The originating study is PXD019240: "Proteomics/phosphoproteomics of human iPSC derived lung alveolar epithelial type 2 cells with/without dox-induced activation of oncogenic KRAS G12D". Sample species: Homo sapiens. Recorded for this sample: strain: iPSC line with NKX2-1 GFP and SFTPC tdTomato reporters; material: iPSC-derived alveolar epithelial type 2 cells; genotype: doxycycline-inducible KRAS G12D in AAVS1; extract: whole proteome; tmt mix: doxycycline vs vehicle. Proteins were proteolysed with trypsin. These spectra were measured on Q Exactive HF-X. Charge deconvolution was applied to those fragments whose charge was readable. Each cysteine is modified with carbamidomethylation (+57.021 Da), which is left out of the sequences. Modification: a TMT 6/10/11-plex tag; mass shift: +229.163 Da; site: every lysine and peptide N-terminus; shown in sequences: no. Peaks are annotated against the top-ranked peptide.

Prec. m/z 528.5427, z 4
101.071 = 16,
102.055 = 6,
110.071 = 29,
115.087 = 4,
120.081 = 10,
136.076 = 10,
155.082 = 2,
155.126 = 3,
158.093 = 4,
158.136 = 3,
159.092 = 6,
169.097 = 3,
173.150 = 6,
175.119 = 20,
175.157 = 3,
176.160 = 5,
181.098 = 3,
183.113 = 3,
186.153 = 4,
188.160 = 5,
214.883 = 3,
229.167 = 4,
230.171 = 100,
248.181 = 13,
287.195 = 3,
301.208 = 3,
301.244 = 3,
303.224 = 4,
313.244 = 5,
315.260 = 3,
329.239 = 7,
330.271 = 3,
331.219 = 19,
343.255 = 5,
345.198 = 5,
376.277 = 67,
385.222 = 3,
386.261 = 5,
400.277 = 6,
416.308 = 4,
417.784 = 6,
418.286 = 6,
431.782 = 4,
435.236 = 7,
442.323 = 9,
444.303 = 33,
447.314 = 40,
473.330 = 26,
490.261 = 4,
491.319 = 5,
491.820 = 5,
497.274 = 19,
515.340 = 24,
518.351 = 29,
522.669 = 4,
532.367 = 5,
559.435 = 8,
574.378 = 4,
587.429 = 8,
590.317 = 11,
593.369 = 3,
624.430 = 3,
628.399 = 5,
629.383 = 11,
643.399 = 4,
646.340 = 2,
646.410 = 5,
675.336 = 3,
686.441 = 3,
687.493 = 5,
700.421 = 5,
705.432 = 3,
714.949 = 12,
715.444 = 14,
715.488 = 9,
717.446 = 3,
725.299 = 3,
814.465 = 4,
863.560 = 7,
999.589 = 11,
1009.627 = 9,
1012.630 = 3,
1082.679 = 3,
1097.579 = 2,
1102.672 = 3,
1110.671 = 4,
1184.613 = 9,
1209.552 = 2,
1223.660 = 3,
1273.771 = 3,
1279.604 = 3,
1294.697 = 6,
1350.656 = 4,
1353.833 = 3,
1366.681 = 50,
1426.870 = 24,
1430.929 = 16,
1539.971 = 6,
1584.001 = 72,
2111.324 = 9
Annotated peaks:
y1 376.277
y2 447.314
y3 518.351
y4 646.410
y8 1097.579
y9 1184.613
b1 331.219
b2 444.303
b3 515.340
b4 643.399
b5 700.421
b6 814.465
b11 1366.681
y4-H2O 628.399
y4-NH3 629.383
a1 303.224
a2 416.308
immonium Q 101.071
whole tag 230.171
Best candidate: TIAQGNLSNTDVQAAK + a sodium ion in place of a proton (+21.982 Da) (site open)
Conf.: 0.90
Observed mass: 2110.142 Da